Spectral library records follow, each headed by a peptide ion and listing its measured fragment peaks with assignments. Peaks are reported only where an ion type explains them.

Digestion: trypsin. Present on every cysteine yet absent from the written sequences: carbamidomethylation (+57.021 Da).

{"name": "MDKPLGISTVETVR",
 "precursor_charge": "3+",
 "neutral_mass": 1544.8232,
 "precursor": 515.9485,
 "ms2": [[173.129, 0.212, "IS-CO internal"], [175.119, 0.202, "y1"], [183.149, 0.123, "PL-CO internal"], [189.087, 0.042, "ST internal"], [201.124, 0.106, "IS internal"], [211.145, 0.077, "PL internal"], [226.156, 0.038, "KP internal"], [274.188, 0.069, "y2"], [375.238, 0.284, "y3"], [378.205, 0.068, "b7^2"], [381.249, 0.058, "PLGI internal"], [396.262, 0.063, "KPLG internal"], [486.268, 0.107, "y4-H2O"], [504.278, 1.000, "y4"], [603.346, 0.566, "y5"], [642.329, 0.333, "b6"], [704.392, 0.321, "y6"], [755.407, 0.424, "b7"], [791.426, 0.507, "y7"], [842.442, 0.034, "b8"]]}
Confidence: confident, 99%